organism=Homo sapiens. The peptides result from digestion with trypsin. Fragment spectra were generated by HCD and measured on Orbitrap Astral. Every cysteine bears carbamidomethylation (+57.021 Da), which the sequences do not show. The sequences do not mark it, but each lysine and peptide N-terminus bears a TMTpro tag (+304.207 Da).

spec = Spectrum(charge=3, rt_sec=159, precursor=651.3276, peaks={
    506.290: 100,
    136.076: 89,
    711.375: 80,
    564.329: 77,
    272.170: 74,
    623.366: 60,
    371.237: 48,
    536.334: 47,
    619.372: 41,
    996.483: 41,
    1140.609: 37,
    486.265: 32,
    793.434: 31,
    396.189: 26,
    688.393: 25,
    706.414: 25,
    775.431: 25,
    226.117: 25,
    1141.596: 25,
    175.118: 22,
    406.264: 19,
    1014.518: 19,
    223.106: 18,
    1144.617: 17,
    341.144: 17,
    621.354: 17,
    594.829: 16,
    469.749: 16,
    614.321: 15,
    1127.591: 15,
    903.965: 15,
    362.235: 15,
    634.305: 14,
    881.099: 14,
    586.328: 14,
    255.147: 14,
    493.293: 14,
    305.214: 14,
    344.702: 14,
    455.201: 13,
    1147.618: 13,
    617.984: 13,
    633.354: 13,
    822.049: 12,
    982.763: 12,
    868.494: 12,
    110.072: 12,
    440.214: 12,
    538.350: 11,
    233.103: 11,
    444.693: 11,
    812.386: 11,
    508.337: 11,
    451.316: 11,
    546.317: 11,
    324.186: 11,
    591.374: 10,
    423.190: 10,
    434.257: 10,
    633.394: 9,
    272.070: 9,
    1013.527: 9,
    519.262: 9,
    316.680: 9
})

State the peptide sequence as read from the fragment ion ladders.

At charge 3+, a precursor m/z of 651.3276 gives a neutral mass of 1950.961 Da.

With water plus a proton (19.018) as the starting point, the y ladder from the C-terminus reads:
y1 175.118: +156.100 = R
y2 272.170: +97.052 = P
y3 371.237: +99.067 = V
y4 486.265: +115.028 = D
y5 614.321: +128.056 = Q
y6 711.375: +97.054 = P
y ion 996.483: +285.108 = a stretch of undetermined residues
Gap between the last y ion and the whole peptide (MH+): 955.49 = a stretch of undetermined residues

From the N-terminus, the b series, with one proton (1.007) as its origin:
b1 362.235: +361.228 = G with the terminal +304.21
b3 506.290: +144.055 = a gap consistent with G + S
b4 619.372: +113.082 = L/I
b6 793.434: +174.062 = a gap consistent with S + S
b8 1013.527: +220.093 = a gap consistent with G + Y

Joining the ladders at b 793.434 and y 996.483: 163.06 = Y
Joining the ladders at b 1013.527 and y 996.483: 57.03 = G
Joining the ladders at b 1013.527 and y 711.375: 228.07 = a gap consistent with M + P, or N + N

Combined: G<gap 144.055>L<gap 174.062>YG<gap 228.07>PQDVPR. These steps give only the mass of each gap. I and L are not distinguished.

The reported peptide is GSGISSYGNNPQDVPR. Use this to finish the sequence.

144.055 = SG (calculated 144.053)
174.062 = SS (calculated 174.064)
228.07 = NN (calculated 228.086)
The peptide's calculated mass is 1950.972 Da.

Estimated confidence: firm
Interpreted peaks:
immonium Y	136.076
y1	175.118
internal PQ	226.117
y2-NH3	255.147
y2	272.170
whole tag	305.214
internal PQD	341.144
b1	362.235
y3	371.237
internal PQDV	440.214
y4	486.265
b3	506.290
a4	591.374
y5	614.321
b4	619.372
b5-H2O	688.393
y6	711.375
b6-H2O	775.431
b6	793.434
y9	996.483
b8	1013.527